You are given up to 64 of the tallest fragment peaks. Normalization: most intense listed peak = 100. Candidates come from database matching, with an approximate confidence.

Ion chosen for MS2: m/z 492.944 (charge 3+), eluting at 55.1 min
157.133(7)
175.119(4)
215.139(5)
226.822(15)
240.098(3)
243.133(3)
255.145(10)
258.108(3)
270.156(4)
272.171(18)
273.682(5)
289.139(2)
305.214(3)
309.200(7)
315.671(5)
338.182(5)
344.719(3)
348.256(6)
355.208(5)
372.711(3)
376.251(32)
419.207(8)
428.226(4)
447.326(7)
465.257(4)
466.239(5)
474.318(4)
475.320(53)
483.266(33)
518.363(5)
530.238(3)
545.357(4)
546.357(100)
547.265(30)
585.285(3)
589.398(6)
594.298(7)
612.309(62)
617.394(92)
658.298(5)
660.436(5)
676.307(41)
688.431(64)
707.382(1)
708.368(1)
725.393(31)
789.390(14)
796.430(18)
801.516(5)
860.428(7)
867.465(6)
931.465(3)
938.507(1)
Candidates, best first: {"[TMTpro]-AVAAALEQM[Oxidation]PR": "secure"}
Modifications: a TMTpro tag on the N-terminus and oxidation on M9
Formula: C57[13C]7H110N16[15N]2O19S
Calculated mass: 1475.8091 Da
Intensity explained: 89%
Bonds covered: 10 of 10
Matched peaks: y1 = 175.119, LE-CO internal = 215.139, EQ-H2O internal = 240.098, LE internal = 243.133, y2-NH3 = 255.145, EQ internal = 258.108, y2 = 272.171, intact tag = 305.214, a1 = 348.256, y3-CH4SO = 355.208, b1 = 376.251, y3 = 419.207, a2 = 447.326, y8(2+) = 466.239, b2 = 475.320, y4-CH4SO = 483.266, a3 = 518.363, y4-NH3 = 530.238, b3 = 546.357, y4 = 547.265, a4 = 589.398, y5-CH4SO = 612.309, b4 = 617.394, y5-H2O = 658.298, a5 = 660.436, y5 = 676.307, b5 = 688.431, y6-CH4SO = 725.393, y6 = 789.390, y7-CH4SO = 796.430, b6 = 801.516, y7 = 860.428, y8-CH4SO = 867.465, y8 = 931.465, y9-CH4SO = 938.507

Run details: The protease here was trypsin. Note that the instrument was Orbitrap Fusion Lumos.